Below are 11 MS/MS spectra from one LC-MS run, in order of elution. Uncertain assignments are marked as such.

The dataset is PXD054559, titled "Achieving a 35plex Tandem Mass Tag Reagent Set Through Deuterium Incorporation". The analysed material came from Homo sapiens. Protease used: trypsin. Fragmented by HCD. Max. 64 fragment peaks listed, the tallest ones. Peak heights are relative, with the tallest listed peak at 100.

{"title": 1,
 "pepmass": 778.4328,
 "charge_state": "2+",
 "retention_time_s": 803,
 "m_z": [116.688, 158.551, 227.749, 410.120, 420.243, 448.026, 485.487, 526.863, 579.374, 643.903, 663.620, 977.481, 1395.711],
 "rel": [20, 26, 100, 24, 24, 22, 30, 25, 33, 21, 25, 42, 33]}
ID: none found

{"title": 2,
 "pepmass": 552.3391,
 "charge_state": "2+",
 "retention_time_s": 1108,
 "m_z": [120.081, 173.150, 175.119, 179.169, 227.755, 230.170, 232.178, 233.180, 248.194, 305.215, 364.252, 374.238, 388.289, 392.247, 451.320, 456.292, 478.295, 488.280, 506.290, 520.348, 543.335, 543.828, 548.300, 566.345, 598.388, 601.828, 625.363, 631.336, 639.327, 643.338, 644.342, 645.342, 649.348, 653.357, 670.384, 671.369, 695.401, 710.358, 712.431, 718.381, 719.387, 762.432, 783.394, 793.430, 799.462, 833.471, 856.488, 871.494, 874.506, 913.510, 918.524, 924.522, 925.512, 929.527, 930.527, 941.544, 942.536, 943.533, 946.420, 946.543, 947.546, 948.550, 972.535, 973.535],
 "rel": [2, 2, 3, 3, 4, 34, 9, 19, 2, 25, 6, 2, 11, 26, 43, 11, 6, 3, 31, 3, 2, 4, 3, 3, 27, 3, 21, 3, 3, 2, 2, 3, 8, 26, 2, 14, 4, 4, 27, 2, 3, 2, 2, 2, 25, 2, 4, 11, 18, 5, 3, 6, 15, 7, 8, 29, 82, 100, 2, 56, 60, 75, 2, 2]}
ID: no peptide assigned

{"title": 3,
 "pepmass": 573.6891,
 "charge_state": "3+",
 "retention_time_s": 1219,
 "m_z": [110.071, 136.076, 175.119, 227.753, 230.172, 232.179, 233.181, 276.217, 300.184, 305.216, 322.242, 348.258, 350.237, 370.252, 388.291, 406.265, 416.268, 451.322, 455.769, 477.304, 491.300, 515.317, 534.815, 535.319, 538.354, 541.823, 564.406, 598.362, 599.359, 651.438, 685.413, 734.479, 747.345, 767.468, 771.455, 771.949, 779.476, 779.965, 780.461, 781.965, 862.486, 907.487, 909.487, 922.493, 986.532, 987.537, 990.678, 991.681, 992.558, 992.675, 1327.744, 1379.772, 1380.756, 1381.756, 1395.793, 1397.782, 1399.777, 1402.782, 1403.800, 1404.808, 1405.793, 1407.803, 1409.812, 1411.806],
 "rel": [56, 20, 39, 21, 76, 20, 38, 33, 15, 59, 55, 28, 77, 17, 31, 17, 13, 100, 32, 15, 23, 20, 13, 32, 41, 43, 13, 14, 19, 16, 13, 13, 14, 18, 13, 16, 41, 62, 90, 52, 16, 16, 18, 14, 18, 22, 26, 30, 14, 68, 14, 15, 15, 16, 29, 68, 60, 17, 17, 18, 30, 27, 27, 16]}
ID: (tmtpro)-TK(tmtpro)DDISK(tmtpro)
Est. probability: 80%
Lower-ranked matches: none in contention
Peak labels: [(305.216, "whole tag"), (406.265, "b1+"), (451.322, "y1+"), (477.304, "b3++"), (534.815, "b4++"), (538.354, "y2+"), (651.438, "y3+")]

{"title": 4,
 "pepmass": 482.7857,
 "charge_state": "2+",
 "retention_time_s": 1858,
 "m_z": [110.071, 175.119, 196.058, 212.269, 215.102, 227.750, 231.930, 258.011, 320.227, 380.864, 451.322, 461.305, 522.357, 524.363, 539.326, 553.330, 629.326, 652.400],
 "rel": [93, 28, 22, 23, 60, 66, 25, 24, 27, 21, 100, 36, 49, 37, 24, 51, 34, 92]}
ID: unidentified

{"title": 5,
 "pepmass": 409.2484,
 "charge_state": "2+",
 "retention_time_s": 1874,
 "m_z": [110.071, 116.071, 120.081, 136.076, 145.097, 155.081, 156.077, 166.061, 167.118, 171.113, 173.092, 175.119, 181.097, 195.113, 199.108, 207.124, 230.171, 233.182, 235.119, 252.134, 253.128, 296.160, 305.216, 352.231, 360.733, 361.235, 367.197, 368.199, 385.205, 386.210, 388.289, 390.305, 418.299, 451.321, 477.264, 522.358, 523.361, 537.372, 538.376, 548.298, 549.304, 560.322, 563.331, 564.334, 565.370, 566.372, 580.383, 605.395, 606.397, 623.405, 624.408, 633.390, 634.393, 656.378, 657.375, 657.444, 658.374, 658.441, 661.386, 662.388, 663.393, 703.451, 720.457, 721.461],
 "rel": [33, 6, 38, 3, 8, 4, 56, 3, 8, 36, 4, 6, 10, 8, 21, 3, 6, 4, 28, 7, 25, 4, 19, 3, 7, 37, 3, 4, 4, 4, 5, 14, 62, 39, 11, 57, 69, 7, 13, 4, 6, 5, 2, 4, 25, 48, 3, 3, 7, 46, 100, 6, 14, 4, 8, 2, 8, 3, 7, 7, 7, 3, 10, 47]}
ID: no confident match

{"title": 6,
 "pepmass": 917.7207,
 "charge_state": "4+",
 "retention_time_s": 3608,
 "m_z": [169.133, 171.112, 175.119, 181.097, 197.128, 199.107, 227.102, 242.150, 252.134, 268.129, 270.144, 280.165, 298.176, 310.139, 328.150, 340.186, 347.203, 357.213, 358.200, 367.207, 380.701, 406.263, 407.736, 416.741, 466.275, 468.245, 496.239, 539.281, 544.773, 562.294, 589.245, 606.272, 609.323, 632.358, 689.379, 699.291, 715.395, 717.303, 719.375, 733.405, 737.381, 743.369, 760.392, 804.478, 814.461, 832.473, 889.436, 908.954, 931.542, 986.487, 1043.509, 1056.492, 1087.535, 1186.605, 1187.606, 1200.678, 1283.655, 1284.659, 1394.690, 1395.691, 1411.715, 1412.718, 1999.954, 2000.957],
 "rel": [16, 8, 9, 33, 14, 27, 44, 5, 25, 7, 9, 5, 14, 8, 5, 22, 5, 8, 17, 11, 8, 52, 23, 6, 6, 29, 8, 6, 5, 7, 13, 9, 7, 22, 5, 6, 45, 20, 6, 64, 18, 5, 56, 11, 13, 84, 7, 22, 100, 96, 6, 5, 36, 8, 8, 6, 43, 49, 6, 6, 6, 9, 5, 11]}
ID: no peptide assigned

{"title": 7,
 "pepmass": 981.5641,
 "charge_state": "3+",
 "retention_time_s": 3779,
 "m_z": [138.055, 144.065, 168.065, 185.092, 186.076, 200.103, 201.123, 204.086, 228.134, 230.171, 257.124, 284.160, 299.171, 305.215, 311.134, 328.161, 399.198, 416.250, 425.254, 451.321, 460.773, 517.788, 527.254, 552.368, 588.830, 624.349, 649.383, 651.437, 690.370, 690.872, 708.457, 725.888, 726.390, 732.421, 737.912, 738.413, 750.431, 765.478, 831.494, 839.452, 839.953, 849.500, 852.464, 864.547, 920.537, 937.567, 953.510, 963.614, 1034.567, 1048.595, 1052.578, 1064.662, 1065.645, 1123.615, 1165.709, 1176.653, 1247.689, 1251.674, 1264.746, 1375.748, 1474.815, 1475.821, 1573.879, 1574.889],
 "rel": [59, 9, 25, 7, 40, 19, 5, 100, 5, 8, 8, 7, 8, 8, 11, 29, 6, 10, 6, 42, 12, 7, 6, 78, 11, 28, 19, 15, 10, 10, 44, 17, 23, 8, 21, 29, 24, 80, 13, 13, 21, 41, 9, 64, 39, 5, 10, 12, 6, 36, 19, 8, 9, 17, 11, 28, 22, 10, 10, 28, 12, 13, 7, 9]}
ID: no reliable match

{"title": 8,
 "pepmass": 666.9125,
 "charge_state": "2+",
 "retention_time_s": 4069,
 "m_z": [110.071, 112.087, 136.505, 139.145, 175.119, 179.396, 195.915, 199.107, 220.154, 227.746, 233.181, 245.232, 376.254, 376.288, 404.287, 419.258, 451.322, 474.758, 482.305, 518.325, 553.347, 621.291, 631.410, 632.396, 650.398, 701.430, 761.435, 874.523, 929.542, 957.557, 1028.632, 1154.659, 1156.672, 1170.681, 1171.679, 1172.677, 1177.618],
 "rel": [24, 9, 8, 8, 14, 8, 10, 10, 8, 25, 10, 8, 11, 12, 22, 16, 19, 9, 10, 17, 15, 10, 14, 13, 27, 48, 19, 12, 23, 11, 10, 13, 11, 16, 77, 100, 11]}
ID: unidentified

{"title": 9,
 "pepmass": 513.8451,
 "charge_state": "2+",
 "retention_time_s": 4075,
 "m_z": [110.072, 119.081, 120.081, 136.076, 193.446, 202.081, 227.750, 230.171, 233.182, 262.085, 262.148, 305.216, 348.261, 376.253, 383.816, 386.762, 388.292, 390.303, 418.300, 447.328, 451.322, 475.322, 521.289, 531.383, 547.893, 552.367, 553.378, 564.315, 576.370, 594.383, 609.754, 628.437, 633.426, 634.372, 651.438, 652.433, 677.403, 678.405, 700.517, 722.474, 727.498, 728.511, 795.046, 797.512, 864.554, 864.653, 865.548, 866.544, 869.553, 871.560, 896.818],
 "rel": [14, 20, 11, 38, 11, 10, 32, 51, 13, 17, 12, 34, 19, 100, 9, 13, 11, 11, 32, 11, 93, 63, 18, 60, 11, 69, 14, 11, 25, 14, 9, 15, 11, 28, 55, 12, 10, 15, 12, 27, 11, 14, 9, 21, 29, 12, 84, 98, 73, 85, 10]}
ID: unidentified

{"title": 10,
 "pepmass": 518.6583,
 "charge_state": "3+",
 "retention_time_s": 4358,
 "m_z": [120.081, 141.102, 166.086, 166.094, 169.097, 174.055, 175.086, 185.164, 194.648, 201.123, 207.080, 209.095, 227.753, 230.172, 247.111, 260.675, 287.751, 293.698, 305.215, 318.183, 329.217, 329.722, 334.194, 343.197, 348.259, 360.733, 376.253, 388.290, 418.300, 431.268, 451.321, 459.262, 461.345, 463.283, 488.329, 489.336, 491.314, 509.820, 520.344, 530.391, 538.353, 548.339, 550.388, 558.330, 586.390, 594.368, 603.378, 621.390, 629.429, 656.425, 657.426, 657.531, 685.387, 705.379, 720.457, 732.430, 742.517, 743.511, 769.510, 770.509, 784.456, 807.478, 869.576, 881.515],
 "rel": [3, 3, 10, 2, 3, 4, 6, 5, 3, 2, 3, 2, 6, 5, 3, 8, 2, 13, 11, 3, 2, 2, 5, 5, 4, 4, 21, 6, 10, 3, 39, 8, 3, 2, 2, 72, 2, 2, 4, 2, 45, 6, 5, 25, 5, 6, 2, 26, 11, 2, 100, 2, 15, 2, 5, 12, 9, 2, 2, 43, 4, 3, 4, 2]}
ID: unassigned

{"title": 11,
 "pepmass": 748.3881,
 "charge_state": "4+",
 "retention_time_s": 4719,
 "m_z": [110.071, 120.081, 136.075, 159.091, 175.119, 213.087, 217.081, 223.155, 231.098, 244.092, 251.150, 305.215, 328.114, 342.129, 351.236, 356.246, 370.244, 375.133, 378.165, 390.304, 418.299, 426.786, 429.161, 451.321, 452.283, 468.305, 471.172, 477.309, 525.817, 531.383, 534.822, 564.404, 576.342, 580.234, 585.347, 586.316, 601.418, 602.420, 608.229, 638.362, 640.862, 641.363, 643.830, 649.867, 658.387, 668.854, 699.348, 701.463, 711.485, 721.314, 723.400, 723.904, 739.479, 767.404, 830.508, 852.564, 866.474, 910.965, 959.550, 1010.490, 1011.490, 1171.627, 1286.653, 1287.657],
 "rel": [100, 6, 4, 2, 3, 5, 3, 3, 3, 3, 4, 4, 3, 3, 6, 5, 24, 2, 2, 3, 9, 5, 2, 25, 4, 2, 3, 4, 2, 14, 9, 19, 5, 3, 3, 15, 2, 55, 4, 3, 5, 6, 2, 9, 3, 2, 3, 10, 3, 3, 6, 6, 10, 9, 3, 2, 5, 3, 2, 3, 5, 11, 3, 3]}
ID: unassigned